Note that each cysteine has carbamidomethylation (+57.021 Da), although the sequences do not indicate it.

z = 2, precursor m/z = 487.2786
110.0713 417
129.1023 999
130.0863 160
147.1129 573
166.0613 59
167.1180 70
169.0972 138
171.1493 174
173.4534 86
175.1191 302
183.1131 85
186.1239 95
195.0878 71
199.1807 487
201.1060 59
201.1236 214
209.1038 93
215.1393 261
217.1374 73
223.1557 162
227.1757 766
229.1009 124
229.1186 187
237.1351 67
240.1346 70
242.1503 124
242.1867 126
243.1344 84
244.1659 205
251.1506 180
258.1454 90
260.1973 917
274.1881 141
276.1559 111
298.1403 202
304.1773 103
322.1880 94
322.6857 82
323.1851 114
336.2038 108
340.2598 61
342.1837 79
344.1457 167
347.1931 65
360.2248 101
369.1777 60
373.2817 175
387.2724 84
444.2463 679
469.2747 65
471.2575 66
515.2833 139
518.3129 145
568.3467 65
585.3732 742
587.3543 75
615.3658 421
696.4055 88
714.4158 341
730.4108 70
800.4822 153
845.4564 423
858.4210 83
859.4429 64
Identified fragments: 175.1191 = y1 | 274.1881 = y2 | 568.3467 = y5-NH3 | 585.3732 = y5 | 696.4055 = y6-H2O | 714.4158 = y6 | 845.4564 = y7
Rank 1: KMEPLTVR
P(correct): 0.99
Alternatives: nothing close
Molecular formula: C42H76N12O12S
Calculated monoisotopic mass: 972.5426 Da
Error: +0.0 ppm
Backbone bonds with an ion: 5 of 7
Protein's organism: Fusobacterium nucleatum
Likely co-fragmented peptide: IDDLAPAEK (2+, m/z 486.26): 147.1129 = y1 | 229.1186 = b2 | 276.1559 = y2 | 344.1457 = b3 | 347.1931 = y3 | 444.2463 = y4 | 515.2833 = y5 | 858.4210 = y8

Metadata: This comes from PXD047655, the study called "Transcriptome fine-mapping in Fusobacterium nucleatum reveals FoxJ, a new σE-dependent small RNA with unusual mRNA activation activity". This one is from Fusobacterium nucleatum subsp. nucleatum ATCC 23726. Conditions of this sample: strain: ATCC 23726; material: cells; genome: NZ_CP028109.1. The digest was prepared with trypsin. Which instrument and fragmentation? Orbitrap Fusion and HCD.